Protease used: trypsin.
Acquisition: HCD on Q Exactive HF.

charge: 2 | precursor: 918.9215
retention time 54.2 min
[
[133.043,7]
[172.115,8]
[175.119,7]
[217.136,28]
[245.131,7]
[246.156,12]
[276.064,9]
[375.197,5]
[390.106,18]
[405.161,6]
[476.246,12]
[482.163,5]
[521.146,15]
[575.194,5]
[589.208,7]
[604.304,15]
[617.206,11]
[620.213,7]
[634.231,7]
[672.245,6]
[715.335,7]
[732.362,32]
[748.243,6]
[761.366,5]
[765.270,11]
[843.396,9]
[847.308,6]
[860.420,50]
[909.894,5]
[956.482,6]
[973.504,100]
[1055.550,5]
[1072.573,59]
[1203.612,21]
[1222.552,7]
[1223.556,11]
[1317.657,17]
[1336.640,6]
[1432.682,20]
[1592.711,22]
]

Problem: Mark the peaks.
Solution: {"y1": 175.119, "y2": 246.156, "y3": 375.197, "y4": 476.246, "y5": 604.304, "y6": 732.362, "y7": 860.420, "y8": 973.504, "y9": 1072.573, "y10": 1203.612, "y11": 1317.657, "y12": 1432.682, "y13": 1592.711, "b2": 245.131, "b3": 405.161, "b5": 634.231, "b6": 765.270, "y6-NH3": 715.335, "y7-NH3": 843.396, "y8-NH3": 956.482, "y9-NH3": 1055.550, "b5-NH3": 617.206, "b6-NH3": 748.243, "b7-NH3": 847.308, "a2": 217.136, "int. C[+57.0215]D": 276.064, "int. C[+57.0215]DN": 390.106, "int. C[+57.0215]DNM": 521.146, "imm C(cam)": 133.043}

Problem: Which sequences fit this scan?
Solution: {"MIC[+57.0215]DNMVLQQQTEAR": 0.99}

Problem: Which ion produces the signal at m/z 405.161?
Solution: Peak at m/z 405.161, assigned b3: the first 3 residues (MIC), charge 1+.

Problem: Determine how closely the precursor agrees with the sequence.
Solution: A theoretical m/z of 918.9237 puts the error at -2.4 ppm.

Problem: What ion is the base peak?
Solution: The ion y8 accounts for m/z 973.504: the last 8 residues (LQQQTEAR), charge 1+.

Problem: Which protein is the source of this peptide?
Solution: Sialic acid-specific 9-O-acetylesterase (PBR_0354, D8DY05), residues 27 to 41.